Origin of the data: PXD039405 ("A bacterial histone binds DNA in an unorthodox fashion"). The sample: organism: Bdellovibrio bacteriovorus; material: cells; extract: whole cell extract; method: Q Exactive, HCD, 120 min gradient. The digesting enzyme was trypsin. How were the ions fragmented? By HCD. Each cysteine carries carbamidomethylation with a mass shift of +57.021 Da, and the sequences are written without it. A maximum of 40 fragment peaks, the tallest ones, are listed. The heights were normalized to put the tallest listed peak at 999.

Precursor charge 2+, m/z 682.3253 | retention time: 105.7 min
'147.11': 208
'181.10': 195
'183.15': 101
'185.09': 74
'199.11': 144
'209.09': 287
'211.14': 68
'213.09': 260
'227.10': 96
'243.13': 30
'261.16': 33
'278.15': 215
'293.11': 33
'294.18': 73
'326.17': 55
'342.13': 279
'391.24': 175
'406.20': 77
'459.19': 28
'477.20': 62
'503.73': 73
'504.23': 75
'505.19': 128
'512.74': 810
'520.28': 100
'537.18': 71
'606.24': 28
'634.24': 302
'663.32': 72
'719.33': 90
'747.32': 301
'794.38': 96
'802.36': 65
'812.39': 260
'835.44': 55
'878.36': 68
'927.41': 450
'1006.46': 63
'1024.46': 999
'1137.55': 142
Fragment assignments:
147.11  y1
183.15  int PL-CO
185.09  int PD-CO
199.11  a2
209.09  b2-H2O
211.14  int PL
213.09  int PD
227.10  b2
243.13  int EL
278.15  y2
293.11  int EY
326.17  int LPD
342.13  int PDE
391.24  y3
406.20  int YEL
503.73  y8-H2O^2
504.23  y8-H2O^2 M+1
505.19  int PDEY
512.74  y8^2
520.28  y4
537.18  int DEYE
634.24  int PDEYE
747.32  int PDEYEL
794.38  y6-H2O
812.39  y6
927.41  y7
1006.46  y8-H2O
1024.46  y8
1137.55  y9
Peptide: EPLPDEYELMK
Confidence: very strong
Modifications: none; Calculated mass: 1362.6377 Da; Mass error: -1.2 ppm; Share of listed intensity explained: 89%; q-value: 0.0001; Observed mass: 1362.636 Da